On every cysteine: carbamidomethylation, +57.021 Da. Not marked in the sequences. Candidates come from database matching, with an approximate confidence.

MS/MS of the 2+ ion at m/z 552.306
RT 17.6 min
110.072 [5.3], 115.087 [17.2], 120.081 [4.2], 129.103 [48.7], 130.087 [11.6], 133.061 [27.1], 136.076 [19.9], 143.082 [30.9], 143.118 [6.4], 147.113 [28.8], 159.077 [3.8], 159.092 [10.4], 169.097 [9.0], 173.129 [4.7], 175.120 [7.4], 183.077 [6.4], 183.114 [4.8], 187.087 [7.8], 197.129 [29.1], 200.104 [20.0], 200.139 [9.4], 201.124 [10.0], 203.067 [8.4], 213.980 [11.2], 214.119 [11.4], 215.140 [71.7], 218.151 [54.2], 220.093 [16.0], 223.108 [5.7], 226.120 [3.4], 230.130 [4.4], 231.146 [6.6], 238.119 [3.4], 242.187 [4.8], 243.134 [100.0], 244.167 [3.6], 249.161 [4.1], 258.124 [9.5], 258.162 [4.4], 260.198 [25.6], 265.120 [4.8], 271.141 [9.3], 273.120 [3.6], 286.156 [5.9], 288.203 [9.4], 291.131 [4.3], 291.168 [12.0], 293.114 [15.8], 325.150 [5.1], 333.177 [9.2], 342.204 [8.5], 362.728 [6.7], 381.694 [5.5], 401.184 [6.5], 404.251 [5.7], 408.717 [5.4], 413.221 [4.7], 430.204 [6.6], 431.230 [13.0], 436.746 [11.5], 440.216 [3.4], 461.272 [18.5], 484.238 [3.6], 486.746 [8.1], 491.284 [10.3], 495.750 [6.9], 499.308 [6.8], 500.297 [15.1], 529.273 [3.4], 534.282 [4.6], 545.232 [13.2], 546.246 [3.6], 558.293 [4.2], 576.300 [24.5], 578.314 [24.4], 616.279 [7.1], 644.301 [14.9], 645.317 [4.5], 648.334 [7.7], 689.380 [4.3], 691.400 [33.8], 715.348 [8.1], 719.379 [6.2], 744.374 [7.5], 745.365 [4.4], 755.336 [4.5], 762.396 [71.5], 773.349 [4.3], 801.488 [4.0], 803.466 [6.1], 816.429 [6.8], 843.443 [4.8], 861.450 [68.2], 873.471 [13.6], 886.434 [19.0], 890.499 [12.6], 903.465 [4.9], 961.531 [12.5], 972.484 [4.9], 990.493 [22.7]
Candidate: AAAQALSSIGSK
Certainty: 99%
Not ruled out: none in contention
Modified residues: none
Elemental formula: C46H82N14O17
Backbone bonds with an ion: 8 of 11
Protein: Phosphopantothenate--cysteine ligase (ppcs, Q1JPU8)
Residues: 170-181
Species: Danio rerio
Residues whose order the peaks leave open: Q4-A5, G10-S11
Marked peaks:
147.11 y1
291.17 y3
404.25 y4
491.28 y5
578.31 y6
691.40 y7
890.50 y9
961.53 y10
143.08 b2
214.12 b3
413.22 b5
129.10 y1-H2O
130.09 y1-NH3
873.47 y9-NH3
436.75 y9-H2O 2+
325.15 b4-NH3
115.09 a2
Likely also present: LEVWDKDAK [z=2] - y2 218.15, b2 243.13, y3 333.18, b3 342.20, y4 461.27, y5 576.30, y7 861.45, b7 886.43, y8 990.49

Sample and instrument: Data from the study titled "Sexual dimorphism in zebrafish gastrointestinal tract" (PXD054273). Origin (species): Danio rerio. Recorded for this sample: material: gastrointestinal tract. Digestion was done with trypsin. The fragmentation method was HCD, and the measurements were made on Q Exactive HF.